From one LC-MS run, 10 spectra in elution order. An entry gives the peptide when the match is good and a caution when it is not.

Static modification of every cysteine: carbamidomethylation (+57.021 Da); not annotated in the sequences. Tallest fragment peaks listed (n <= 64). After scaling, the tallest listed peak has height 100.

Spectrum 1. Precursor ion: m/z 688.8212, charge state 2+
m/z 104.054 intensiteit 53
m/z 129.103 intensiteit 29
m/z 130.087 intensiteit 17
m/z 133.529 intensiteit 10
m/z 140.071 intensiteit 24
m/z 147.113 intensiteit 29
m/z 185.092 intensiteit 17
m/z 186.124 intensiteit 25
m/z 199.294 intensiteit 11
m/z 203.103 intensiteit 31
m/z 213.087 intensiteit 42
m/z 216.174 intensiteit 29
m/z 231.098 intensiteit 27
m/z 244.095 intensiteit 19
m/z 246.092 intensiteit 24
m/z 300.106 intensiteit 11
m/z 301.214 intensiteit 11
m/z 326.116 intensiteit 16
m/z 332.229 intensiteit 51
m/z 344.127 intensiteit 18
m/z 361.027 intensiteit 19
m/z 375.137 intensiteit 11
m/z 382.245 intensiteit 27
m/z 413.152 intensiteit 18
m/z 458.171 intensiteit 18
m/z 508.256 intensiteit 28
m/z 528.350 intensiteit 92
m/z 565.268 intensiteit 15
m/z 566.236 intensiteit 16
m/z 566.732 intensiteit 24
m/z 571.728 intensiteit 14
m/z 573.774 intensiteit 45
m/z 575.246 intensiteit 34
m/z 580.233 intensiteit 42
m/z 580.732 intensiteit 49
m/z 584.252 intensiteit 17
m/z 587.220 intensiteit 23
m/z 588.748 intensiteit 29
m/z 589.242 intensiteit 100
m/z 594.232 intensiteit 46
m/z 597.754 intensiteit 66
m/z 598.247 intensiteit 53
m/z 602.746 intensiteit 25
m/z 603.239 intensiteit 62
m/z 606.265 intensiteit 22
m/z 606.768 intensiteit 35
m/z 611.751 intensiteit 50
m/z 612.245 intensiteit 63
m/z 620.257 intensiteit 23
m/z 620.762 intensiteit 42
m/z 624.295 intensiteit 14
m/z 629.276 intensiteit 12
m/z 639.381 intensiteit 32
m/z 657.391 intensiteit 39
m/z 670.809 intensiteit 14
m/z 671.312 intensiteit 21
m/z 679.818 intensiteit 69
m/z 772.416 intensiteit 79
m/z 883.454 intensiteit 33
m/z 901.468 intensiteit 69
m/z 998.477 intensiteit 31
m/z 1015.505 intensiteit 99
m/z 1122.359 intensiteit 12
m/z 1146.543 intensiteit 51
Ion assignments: 147.113 [y1+] | 332.229 [y3+] | 528.350 [y5+] | 657.391 [y6+] | 772.416 [y7+] | 901.468 [y8+] | 1015.505 [y9+] | 508.256 [y9++] | 1146.543 [y10+] | 573.774 [y10++] | 624.295 [y11++] | 231.098 [b2+] | 129.103 [y1-H2O+] | 130.087 [y1-NH3+] | 639.381 [y6-H2O+] | 883.454 [y8-H2O+] | 998.477 [y9-NH3+] | 565.268 [y10-NH3++] | 213.087 [b2-H2O+] | 344.127 [b3-H2O+] | 458.171 [b4-H2O+] | 587.220 [b5-H2O+] | 606.768 [b11-H2O++] | 203.103 [a2+] | 679.818 [precursor-H2O++] | 186.124 [GK internal] | 244.095 [NE internal] | 246.092 [MN internal] | 382.245 [PVGK internal] | 104.054 [imm M]
Sequence: ETMNEDEPVGKK [99%]

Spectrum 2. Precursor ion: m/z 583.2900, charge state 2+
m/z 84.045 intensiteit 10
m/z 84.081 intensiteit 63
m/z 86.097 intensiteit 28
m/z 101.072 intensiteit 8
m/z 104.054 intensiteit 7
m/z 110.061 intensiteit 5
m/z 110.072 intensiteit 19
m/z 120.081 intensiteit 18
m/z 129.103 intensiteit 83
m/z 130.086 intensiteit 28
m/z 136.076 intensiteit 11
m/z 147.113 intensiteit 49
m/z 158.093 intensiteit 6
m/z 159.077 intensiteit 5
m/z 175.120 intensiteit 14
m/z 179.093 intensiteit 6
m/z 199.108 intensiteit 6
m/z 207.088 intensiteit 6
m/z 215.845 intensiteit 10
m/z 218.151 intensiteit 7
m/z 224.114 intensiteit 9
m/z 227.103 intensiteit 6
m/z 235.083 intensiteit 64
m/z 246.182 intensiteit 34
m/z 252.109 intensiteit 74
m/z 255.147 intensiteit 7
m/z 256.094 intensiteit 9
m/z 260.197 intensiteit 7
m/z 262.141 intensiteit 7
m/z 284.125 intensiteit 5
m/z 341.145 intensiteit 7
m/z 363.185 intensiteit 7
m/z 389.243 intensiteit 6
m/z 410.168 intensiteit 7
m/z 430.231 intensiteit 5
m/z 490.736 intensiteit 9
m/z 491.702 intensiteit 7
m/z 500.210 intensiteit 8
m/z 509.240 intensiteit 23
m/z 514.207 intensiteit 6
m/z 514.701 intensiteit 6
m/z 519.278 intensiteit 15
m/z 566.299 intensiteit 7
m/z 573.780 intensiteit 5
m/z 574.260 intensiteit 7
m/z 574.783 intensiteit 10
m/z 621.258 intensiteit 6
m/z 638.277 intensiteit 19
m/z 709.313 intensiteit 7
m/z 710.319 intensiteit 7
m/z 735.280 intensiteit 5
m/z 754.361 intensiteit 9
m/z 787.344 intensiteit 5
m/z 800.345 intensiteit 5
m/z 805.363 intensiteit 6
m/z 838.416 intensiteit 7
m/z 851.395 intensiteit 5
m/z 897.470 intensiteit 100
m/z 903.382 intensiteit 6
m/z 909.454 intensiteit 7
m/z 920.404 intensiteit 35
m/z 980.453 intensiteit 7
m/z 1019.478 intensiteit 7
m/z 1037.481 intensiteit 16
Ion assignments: 147.113 [y1+] | 246.182 [y2+] | 754.361 [y6+] | 980.453 [y8+] | 490.736 [y8++] | 1037.481 [y9+] | 805.363 [b7+] | 920.404 [b8+] | 1019.478 [b9+] | 129.103 [y1-H2O+] | 130.086 [y1-NH3+] | 903.382 [b8-NH3+] | 574.783 [precursor-NH3++] | 284.125 [GPE internal] | 735.280 [PETYED internal] | 84.045 [imm E-H2O] | 84.081 [imm K-NH3] | 136.076 [imm Y]
Sequence: KGPETYEDVK [99%]

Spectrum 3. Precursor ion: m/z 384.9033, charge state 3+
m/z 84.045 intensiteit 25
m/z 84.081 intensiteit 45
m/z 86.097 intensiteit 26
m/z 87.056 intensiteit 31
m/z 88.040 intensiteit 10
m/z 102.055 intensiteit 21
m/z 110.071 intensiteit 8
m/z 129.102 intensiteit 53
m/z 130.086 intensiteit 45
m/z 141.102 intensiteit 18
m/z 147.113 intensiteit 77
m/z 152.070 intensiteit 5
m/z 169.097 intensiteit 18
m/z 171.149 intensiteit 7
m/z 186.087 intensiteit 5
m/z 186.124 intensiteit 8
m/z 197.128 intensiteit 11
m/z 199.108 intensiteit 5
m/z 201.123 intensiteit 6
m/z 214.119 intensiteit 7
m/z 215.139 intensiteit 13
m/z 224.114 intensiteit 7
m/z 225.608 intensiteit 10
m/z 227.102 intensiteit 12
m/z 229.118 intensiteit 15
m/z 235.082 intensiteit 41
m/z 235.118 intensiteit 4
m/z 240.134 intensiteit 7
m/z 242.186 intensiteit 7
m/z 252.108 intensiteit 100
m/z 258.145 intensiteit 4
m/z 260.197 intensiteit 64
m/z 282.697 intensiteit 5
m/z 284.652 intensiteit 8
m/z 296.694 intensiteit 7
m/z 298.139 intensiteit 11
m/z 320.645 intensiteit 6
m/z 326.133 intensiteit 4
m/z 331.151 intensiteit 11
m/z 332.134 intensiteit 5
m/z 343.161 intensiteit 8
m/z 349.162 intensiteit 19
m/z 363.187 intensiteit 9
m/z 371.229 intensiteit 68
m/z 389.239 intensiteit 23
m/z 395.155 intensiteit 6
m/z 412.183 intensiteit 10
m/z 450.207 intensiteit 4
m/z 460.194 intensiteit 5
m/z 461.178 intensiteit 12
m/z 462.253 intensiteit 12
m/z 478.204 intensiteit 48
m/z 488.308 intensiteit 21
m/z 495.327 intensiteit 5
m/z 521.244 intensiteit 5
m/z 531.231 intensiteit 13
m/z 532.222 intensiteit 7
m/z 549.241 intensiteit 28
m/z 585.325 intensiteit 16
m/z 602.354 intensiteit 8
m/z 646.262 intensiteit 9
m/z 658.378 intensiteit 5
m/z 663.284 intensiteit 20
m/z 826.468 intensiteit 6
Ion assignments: 147.113 [y1+] | 363.187 [y3+] | 462.253 [y4+] | 658.378 [y6+] | 826.468 [y8+] | 495.327 [b5+] | 296.694 [b6++] | 129.102 [y1-H2O+] | 130.086 [y1-NH3+] | 258.145 [y2-H2O+] | 171.149 [a2+] | 84.045 [imm E-H2O] | 84.081 [imm K-NH3] | 102.055 [imm E]
Sequence: VVKPAPVVSEK [99%]
Probable second peptide in the scan: NHPEANVEIK, charge 3, m/z 384.20; its peaks: 252.108 [b2+] | 260.197 [y2+] | 349.162 [b3+] | 389.239 [y3+] | 478.204 [b4+] | 488.308 [y4+] | 549.241 [b5+] | 602.354 [y5+] | 663.284 [b6+]

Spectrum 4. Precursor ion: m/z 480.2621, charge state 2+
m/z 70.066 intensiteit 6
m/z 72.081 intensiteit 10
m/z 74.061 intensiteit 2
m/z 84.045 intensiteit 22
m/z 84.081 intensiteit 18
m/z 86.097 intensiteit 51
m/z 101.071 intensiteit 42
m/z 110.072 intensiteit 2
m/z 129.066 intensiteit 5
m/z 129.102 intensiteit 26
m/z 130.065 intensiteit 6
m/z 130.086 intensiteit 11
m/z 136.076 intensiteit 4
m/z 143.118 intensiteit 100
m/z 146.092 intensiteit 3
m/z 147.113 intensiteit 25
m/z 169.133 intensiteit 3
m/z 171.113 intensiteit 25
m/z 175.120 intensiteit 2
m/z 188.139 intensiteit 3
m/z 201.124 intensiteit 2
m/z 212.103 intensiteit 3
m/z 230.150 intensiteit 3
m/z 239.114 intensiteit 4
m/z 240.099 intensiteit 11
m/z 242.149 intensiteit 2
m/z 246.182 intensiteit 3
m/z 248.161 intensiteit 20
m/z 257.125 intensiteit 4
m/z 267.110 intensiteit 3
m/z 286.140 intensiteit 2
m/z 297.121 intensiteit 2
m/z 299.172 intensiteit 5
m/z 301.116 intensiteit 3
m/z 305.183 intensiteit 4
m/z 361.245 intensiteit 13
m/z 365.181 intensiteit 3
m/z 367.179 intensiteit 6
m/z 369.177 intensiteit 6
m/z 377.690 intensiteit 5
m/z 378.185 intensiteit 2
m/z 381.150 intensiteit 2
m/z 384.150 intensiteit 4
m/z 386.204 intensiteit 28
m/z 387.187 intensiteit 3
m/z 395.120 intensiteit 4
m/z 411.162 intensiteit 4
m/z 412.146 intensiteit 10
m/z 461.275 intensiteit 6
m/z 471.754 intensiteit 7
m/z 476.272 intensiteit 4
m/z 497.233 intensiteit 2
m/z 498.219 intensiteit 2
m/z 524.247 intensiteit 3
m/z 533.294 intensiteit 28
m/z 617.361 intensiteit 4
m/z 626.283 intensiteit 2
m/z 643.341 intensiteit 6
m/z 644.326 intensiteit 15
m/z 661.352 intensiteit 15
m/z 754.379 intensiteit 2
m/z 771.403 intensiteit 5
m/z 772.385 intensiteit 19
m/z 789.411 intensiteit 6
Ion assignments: 147.113 [y1+] | 248.161 [y2+] | 361.245 [y3+] | 476.272 [y4+] | 533.294 [y5+] | 661.352 [y6+] | 789.411 [y7+] | 171.113 [b2+] | 299.172 [b3+] | 129.102 [y1-H2O+] | 130.086 [y1-NH3+] | 230.150 [y2-H2O+] | 643.341 [y6-H2O+] | 644.326 [y6-NH3+] | 771.403 [y7-H2O+] | 772.385 [y7-NH3+] | 386.204 [y7-H2O++] | 143.118 [a2+] | 242.149 [LQ internal] | 257.125 [QQ internal] | 286.140 [GDL internal] | 301.116 [QGD internal] | 387.187 [GDLT internal] | 74.061 [imm T] | 84.045 [imm Q-NH3] | 84.081 [imm K-NH3] | 86.097 [imm L/I] | 101.071 [imm Q]
Sequence: GLQQGDLTK [99%]

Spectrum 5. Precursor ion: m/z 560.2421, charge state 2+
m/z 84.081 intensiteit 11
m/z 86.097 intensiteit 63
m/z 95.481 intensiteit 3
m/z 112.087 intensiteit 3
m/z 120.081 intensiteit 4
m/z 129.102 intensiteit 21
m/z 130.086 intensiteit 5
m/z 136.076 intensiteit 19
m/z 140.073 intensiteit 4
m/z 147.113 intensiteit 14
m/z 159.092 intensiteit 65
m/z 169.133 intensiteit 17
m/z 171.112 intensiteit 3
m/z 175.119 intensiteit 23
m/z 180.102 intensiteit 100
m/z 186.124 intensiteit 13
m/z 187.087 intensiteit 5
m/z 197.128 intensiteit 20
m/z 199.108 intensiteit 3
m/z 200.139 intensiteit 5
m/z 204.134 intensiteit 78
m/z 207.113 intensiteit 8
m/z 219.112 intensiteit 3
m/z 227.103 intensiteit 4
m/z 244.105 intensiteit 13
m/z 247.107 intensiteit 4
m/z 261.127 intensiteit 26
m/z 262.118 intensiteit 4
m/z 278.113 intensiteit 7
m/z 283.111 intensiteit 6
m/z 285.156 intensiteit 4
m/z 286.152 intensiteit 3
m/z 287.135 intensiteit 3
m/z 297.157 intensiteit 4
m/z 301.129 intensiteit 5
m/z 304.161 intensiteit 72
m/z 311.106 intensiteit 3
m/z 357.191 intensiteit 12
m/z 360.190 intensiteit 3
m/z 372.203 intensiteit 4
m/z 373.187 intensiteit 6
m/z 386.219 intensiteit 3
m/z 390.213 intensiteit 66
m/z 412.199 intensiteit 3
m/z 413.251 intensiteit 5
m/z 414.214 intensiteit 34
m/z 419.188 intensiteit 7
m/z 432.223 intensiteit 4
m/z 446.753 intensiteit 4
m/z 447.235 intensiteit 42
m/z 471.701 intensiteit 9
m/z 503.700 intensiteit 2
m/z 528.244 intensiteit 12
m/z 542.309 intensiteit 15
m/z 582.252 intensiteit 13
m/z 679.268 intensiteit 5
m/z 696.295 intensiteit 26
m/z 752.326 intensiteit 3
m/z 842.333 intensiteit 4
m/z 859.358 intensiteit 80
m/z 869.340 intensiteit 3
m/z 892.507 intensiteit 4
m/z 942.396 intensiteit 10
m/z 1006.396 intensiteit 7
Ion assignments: 175.119 [y1+] | 304.161 [y2+] | 419.188 [y3+] | 582.252 [y4+] | 696.295 [y5+] | 859.358 [y6+] | 1006.396 [y7+] | 503.700 [y7++] | 261.127 [b2+] | 286.152 [y2-H2O+] | 287.135 [y2-NH3+] | 679.268 [y5-NH3+] | 842.333 [y6-NH3+] | 942.396 [y7-CH4SO+] | 471.701 [y7-CH4SO++] | 197.128 [b2-CH4SO+] | 360.190 [b3-CH4SO+] | 752.326 [b6-CH4SO+] | 528.244 [precursor-CH4SO++] | 86.097 [imm L/I] | 112.087 [imm R-NH3] | 136.076 [imm Y]
Sequence: LM[+15.9949]YNYDER [99%]

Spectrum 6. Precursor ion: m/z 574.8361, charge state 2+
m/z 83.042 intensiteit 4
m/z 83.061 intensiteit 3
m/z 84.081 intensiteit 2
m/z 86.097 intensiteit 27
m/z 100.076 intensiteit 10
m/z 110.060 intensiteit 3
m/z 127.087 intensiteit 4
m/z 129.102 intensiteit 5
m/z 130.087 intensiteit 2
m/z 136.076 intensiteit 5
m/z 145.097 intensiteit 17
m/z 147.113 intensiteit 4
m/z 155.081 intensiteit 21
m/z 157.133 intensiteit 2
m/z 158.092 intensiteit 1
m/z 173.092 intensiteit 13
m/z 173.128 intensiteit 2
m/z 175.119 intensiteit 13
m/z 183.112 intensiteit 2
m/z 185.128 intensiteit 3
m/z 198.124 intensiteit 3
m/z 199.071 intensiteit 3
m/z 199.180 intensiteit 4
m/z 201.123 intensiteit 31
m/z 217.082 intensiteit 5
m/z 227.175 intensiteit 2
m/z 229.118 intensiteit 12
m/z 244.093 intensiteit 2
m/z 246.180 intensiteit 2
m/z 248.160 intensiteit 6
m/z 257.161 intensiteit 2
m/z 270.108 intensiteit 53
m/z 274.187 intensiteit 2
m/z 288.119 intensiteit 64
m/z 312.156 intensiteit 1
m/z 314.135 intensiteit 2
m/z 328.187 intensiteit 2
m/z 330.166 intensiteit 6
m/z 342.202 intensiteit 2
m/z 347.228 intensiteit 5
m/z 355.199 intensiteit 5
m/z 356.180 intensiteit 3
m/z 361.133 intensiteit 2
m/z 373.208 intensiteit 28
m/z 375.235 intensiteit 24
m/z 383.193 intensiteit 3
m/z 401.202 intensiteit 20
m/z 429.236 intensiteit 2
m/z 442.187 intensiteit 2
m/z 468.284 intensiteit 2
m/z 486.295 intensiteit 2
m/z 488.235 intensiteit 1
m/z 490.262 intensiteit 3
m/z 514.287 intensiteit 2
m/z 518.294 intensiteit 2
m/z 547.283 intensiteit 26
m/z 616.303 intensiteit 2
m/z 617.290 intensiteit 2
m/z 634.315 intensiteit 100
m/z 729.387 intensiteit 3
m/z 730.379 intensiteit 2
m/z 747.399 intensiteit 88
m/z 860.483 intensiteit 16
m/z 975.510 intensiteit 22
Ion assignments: 147.113 [y1+] | 246.180 [y2+] | 518.294 [y9++] | 129.102 [y1-H2O+] | 130.087 [y1-NH3+] | 84.081 [imm K-NH3] | 86.097 [imm L/I] | 136.076 [imm Y]
Sequence: IGYKDNLVVK [90%]
Probable second peptide in the scan: ATDIISGDTVR, charge 2, m/z 574.30; its peaks: 173.092 [b2+] | 175.119 [y1+] | 274.187 [y2+] | 288.119 [b3+] | 375.235 [y3+] | 401.202 [b4+] | 490.262 [y4+] | 514.287 [b5+] | 547.283 [y5+] | 634.315 [y6+] | 747.399 [y7+] | 860.483 [y8+] | 975.510 [y9+]

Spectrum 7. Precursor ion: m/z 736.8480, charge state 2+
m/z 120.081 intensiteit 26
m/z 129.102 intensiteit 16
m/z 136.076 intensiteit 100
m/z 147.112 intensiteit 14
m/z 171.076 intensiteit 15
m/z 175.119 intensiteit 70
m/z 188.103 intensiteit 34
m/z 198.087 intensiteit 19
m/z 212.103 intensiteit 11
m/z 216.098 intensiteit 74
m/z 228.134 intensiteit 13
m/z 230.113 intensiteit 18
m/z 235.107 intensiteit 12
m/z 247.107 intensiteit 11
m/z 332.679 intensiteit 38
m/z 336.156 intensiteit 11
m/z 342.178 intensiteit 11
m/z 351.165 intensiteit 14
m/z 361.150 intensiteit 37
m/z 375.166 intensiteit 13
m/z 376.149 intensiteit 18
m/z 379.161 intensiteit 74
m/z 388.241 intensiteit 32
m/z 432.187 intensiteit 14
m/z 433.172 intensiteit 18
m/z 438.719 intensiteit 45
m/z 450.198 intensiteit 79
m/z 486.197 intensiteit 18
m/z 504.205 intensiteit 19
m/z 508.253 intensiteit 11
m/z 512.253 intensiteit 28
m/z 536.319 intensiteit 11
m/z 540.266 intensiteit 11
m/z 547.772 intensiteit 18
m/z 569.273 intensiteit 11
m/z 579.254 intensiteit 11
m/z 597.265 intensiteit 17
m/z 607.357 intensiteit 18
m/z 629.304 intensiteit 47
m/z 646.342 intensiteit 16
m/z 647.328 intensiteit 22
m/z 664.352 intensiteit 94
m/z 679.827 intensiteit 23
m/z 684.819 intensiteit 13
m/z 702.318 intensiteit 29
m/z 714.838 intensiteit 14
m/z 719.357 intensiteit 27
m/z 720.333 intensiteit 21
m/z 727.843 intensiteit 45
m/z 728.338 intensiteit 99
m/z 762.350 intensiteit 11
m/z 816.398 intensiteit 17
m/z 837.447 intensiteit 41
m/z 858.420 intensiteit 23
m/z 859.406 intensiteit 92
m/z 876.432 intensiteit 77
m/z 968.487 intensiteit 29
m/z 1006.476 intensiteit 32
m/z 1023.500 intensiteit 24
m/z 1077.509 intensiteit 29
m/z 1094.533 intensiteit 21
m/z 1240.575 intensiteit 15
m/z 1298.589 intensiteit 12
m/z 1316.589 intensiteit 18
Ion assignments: 175.119 [y1+] | 388.241 [y3+] | 664.352 [y5+] | 876.432 [y7+] | 438.719 [y7++] | 1023.500 [y8+] | 512.253 [y8++] | 1094.533 [y9+] | 547.772 [y9++] | 629.304 [y10++] | 679.827 [y11++] | 216.098 [b2+] | 379.161 [b3+] | 450.198 [b4+] | 597.265 [b5+] | 1298.589 [b11+] | 646.342 [y5-H2O+] | 647.328 [y5-NH3+] | 762.350 [y6-NH3+] | 858.420 [y7-H2O+] | 859.406 [y7-NH3+] | 1006.476 [y8-NH3+] | 1077.509 [y9-NH3+] | 1240.575 [y10-NH3+] | 198.087 [b2-H2O+] | 361.150 [b3-H2O+] | 432.187 [b4-H2O+] | 433.172 [b4-NH3+] | 579.254 [b5-H2O+] | 188.103 [a2+] | 351.165 [a3+] | 569.273 [a5+] | 727.843 [precursor-H2O++] | 728.338 [precursor-NH3++] | 235.107 [YA internal] | 336.156 [TYA internal] | 702.318 [PDFEGR internal] | 120.081 [imm F] | 136.076 [imm Y]
Sequence: NTYAFPDFEGRR [99%]

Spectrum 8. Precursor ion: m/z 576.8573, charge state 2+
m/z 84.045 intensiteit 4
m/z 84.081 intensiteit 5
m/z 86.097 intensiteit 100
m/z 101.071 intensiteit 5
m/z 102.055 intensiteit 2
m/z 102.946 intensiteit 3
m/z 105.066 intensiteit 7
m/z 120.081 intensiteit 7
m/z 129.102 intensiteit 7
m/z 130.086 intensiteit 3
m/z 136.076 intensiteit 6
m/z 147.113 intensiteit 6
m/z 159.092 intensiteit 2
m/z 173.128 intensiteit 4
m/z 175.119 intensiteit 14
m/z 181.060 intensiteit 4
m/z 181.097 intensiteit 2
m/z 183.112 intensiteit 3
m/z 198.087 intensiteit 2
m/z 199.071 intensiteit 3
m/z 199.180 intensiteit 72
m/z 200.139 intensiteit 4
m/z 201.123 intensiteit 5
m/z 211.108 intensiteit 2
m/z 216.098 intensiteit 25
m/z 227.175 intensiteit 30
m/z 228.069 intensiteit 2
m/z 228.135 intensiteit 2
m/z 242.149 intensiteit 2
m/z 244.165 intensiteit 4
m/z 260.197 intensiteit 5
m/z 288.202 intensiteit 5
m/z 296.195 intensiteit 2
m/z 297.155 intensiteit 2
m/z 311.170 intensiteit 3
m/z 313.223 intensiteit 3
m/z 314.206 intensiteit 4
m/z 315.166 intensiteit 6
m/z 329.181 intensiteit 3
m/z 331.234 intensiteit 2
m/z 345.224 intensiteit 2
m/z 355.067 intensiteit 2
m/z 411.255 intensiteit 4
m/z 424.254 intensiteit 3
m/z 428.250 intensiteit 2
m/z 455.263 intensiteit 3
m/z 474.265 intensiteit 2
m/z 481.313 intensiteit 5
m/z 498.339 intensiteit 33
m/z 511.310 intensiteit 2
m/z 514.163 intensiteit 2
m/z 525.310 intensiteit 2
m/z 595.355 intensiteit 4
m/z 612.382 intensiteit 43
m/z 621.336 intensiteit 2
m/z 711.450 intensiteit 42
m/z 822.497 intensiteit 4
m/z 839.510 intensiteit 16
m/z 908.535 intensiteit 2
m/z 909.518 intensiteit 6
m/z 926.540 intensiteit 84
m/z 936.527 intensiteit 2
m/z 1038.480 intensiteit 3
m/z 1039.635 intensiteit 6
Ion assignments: 175.119 [y1+] | 288.202 [y2+] | 498.339 [y4+] | 612.382 [y5+] | 711.450 [y6+] | 839.510 [y7+] | 926.540 [y8+] | 227.175 [b2+] | 314.206 [b3+] | 481.313 [y4-NH3+] | 595.355 [y5-NH3+] | 908.535 [y8-H2O+] | 909.518 [y8-NH3+] | 455.263 [y8-NH3++] | 511.310 [y9-H2O++] | 296.195 [b3-H2O+] | 424.254 [b4-H2O+] | 199.180 [a2+] | 173.128 [LS-CO internal] | 183.112 [LS-H2O internal] | 198.087 [SQ-H2O internal] | 200.139 [QV-CO internal] | 201.123 [LS internal] | 216.098 [SQ internal] | 228.135 [QV internal] | 297.155 [SQV-H2O internal] | 311.170 [VNP internal] | 315.166 [SQV internal] | 329.181 [LSQ internal] | 428.250 [LSQV internal] | 84.045 [imm Q-NH3] | 86.097 [imm L/I] | 101.071 [imm Q]
Sequence: LLSQVNPLLR [99%]

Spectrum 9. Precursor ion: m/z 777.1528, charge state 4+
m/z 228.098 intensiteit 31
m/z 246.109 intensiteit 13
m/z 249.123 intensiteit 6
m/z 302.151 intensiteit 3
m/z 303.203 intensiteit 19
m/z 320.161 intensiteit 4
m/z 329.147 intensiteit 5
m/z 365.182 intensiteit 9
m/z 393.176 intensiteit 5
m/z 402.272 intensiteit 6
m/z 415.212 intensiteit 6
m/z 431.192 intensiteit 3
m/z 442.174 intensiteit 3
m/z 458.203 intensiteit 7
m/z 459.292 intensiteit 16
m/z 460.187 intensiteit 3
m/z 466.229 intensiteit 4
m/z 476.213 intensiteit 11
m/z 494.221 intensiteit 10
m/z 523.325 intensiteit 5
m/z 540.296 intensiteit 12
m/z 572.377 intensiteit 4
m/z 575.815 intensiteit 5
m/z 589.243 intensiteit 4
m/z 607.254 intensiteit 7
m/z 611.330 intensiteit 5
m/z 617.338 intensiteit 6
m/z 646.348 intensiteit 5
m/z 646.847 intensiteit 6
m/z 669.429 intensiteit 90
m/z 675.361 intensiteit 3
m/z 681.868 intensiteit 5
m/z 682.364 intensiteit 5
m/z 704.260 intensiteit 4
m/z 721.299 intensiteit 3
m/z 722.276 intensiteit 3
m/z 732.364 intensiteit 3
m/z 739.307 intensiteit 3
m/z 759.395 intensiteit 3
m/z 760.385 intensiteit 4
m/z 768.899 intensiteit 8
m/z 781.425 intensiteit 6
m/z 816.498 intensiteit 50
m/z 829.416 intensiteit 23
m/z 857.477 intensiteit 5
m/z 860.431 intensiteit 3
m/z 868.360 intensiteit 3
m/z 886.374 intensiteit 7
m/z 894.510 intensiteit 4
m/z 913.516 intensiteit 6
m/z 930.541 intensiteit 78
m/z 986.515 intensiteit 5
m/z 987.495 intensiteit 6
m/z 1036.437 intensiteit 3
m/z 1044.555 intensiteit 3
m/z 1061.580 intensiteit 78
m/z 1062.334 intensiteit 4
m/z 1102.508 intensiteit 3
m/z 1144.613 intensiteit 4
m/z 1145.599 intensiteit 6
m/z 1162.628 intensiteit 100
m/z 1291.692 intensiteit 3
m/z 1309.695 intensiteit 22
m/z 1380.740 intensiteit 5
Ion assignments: 617.338 [y6+] | 732.364 [y7+] | 829.416 [y8+] | 415.212 [y8++] | 987.495 [y10+] | 1102.508 [y11+] | 781.425 [b8+] | 894.510 [b9+] | 1061.580 [b11-H2O+]
Sequence: VPTNIGQALQGAAAGVLVSQQDGTPDGNSAIR [60%]
Probable second peptide in the scan: SSAFTMNFPLGVGVK, charge 2, m/z 777.90; its peaks: 246.109 [b3+] | 303.203 [y3+] | 393.176 [b4+] | 402.272 [y4+] | 459.292 [y5+] | 494.221 [b5+] | 572.377 [y6+] | 669.429 [y7+] | 739.307 [b7+] | 816.498 [y8+] | 886.374 [b8+] | 930.541 [y9+] | 1162.628 [y11+] | 1309.695 [y12+] | 1380.740 [y13+]

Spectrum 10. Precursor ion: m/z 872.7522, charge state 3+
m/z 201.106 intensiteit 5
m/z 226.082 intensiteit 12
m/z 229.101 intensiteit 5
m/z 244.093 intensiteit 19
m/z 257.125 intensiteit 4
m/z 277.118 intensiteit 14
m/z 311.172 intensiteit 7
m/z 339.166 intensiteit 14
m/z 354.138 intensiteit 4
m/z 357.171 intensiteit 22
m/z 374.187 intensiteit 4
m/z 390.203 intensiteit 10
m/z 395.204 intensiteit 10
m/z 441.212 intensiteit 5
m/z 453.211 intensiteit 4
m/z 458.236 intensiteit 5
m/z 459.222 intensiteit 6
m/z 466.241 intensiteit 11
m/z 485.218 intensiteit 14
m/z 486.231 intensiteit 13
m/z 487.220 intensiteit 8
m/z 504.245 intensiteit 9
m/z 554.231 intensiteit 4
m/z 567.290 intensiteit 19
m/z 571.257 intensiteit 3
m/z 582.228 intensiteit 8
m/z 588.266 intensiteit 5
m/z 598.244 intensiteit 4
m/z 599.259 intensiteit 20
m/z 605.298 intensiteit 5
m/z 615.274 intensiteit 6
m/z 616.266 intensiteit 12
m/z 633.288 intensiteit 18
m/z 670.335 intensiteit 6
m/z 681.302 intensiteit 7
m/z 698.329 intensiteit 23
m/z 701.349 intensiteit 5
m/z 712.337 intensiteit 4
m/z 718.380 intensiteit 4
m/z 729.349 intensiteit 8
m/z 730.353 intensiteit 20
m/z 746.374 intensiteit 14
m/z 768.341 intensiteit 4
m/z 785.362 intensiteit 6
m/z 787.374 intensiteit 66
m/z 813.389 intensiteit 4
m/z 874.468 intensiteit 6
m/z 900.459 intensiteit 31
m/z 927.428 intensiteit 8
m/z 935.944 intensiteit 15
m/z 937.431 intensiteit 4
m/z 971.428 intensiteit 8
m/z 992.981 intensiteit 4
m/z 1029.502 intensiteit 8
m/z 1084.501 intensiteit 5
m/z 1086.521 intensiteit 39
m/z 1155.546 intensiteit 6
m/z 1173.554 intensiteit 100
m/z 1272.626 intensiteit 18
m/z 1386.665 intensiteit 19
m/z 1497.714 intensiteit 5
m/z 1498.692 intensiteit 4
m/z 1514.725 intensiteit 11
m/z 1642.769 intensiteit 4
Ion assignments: 395.204 [y3+] | 466.241 [y4+] | 567.290 [y5+] | 730.353 [y6+] | 787.374 [y7+] | 900.459 [y8+] | 1029.502 [y9+] | 1086.521 [y10+] | 1173.554 [y11+] | 1272.626 [y12+] | 1386.665 [y13+] | 1514.725 [y14+] | 1642.769 [y15+] | 935.944 [y17++] | 244.093 [b2+] | 504.245 [b4+] | 633.288 [b5+] | 746.374 [b6+] | 712.337 [y6-H2O+] | 1155.546 [y11-H2O+] | 813.389 [y15-NH3++] | 927.428 [y17-NH3++] | 226.082 [b2-H2O+] | 339.166 [b3-H2O+] | 486.231 [b4-H2O+] | 487.220 [b4-NH3+] | 615.274 [b5-H2O+] | 616.266 [b5-NH3+] | 729.349 [b6-NH3+] | 605.298 [a5+] | 718.380 [a6+] | 201.106 [PM-CO internal] | 229.101 [PM internal] | 257.125 [QQ internal] | 277.118 [FE internal] | 390.203 [LFE internal] | 485.218 [PMQQ internal] | 599.259 [PMQQN internal] | 698.329 [PMQQNV internal]
Sequence: ENLFEIPMQQNVSGELGYTAGYR [99%]

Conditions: The sample was prepared from Segatella baroniae B14. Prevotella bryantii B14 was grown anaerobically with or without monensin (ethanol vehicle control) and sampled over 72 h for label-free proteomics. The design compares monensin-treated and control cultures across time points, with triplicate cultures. Recorded for this sample: strain: B14; material: cells; medium: M2-B. Proteins were digested with trypsin. These are HCD spectra acquired on Q Exactive HF.